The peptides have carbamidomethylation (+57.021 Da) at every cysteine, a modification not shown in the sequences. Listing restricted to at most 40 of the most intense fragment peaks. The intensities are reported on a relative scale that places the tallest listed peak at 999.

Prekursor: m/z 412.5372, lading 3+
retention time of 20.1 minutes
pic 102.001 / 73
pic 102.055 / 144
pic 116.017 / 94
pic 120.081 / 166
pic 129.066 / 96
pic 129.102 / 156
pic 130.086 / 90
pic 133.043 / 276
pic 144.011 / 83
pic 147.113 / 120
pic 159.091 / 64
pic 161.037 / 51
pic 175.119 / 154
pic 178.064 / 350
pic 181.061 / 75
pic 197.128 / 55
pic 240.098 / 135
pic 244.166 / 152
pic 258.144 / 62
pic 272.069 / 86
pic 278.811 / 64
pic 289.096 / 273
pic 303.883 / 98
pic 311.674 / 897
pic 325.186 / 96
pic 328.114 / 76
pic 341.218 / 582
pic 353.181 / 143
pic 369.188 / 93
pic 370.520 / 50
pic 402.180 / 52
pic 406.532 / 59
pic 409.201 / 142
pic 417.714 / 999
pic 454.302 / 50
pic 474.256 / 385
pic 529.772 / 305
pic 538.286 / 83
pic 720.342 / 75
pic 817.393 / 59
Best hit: CQLPDGSFRR - very high
Chemical formula: C51H82N18O16S; Calculated monoisotopic mass: 1234.5877 Da; Precursor error: +1.7 ppm; Matched intensity: 59%; Bonds covered: 6 of 9; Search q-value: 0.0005; Organism: Homo sapiens; Residues the ladder does not order: G6-R9
Peak labels: {"imm. F": 120.081, "a1": 133.043, "y1": 175.119, "b2-NH3": 272.069, "y7+++": 278.811, "b2": 289.096, "y5++": 311.674, "y6++": 369.188, "b3": 402.180, "precursor-H2O+++": 406.532, "y7-NH3++": 409.201, "y7++": 417.714, "y8++": 474.256, "y9-NH3++": 529.772, "y9++": 538.286, "y6-NH3": 720.342, "y7-NH3": 817.393}

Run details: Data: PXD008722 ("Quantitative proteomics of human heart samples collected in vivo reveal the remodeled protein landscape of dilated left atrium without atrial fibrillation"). The analysed material came from Homo sapiens. Conditions of this sample: material: right atrium biopsy; clinical group: mitral valve regurgitation; fraction: 6. Digestion: trypsin. The spectra come from Q Exactive, and fragmentation was by HCD.